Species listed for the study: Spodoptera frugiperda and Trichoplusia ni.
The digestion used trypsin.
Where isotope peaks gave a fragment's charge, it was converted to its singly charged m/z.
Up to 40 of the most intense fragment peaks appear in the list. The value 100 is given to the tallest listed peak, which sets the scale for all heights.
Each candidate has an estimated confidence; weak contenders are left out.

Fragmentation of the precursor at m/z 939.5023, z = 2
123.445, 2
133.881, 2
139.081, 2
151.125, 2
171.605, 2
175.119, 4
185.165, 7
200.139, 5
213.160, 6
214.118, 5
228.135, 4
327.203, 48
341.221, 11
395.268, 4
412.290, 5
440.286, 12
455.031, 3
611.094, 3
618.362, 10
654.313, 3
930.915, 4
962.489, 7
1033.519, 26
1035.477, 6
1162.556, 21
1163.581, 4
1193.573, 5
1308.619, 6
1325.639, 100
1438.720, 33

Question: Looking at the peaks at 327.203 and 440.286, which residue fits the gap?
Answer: The residue matching the gap of 113.083 is leucine or isoleucine (L/I), residue mass 113.084.

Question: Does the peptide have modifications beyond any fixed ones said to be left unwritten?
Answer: No.

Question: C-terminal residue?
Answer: Arginine, written R.

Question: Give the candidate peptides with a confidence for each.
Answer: {"IVNLIYEANTEGTTIAR": "99%"}

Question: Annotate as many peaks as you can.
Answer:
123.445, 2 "unassigned"
133.881, 2 "unassigned"
139.081, 2 "unassigned"
151.125, 2 "unassigned"
171.605, 2 "unassigned"
175.119, 4 "y1"
185.165, 7 "a2"
200.139, 5 "NL-CO internal"
213.160, 6 "b2"
214.118, 5 "VN internal"
228.135, 4 "NL internal"
327.203, 48 "b3"
341.221, 11 "NLI internal"
395.268, 4 "unassigned"
412.290, 5 "a4"
440.286, 12 "b4"
455.031, 3 "unassigned"
611.094, 3 "unassigned"
618.362, 10 "y6"
654.313, 3 "y12-H2O^2+"
930.915, 4 "unassigned"
962.489, 7 "y9"
1033.519, 26 "y10"
1035.477, 6 "unassigned"
1162.556, 21 "y11"
1163.581, 4 "unassigned"
1193.573, 5 "unassigned"
1308.619, 6 "y12-NH3"
1325.639, 100 "y12"
1438.720, 33 "y13"

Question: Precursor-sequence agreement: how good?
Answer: Compared with the calculated m/z (939.5020), the error amounts to +0.3 ppm.

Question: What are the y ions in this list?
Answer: y1, y6, y9, y10, y11, y12 and y13.